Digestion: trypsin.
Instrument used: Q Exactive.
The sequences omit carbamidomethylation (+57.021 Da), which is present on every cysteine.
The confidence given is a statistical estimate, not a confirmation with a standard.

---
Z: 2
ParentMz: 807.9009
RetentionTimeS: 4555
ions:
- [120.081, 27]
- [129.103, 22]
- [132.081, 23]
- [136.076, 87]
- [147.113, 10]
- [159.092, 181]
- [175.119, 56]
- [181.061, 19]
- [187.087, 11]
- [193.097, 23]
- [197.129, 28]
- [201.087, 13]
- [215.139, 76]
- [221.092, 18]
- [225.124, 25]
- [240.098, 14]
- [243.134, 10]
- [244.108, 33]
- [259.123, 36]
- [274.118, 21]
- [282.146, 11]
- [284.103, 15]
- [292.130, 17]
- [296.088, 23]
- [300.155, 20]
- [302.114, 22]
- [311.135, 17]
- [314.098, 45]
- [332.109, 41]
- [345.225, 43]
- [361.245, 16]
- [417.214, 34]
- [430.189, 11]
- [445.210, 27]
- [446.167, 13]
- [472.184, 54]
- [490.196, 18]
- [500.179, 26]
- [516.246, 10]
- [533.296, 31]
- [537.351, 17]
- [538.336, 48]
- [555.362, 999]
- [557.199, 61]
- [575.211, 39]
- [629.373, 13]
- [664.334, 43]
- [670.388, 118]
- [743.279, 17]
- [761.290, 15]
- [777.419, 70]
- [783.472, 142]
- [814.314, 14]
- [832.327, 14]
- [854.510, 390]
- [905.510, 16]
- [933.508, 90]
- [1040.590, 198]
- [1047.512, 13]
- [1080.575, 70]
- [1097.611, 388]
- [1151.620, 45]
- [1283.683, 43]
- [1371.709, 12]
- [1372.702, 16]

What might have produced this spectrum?
ESDWGWAIDPIGLR
Confidence: 0.99

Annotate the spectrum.
y5: 555.362
y8: 854.510
y10: 1097.611
y9: 1040.590
immonium W: 159.092
y7: 783.472
y6: 670.388
y10-NH3: 1080.575
b5-H2O: 557.199
y1: 175.119
y5-NH3: 538.336
b3-H2O: 314.098
y3: 345.225
y11: 1283.683
b3: 332.109
b5: 575.211
int. WG: 244.108
b4-H2O: 500.179
int. DW: 302.114
int. DW-CO: 274.118
b6-H2O: 743.279
b6: 761.290
b7-H2O: 814.314
b7: 832.327
int. SDWG: 446.167
int. WGW: 430.189
Another precursor seems to contribute: EIGYAFGVLMGDTLK (2+, m/z 807.42): y1 147.113, b2 243.134, b3 300.155, y3 361.245, y5 533.296, y6 664.334, y7 777.419, y9 933.508, y11 1151.620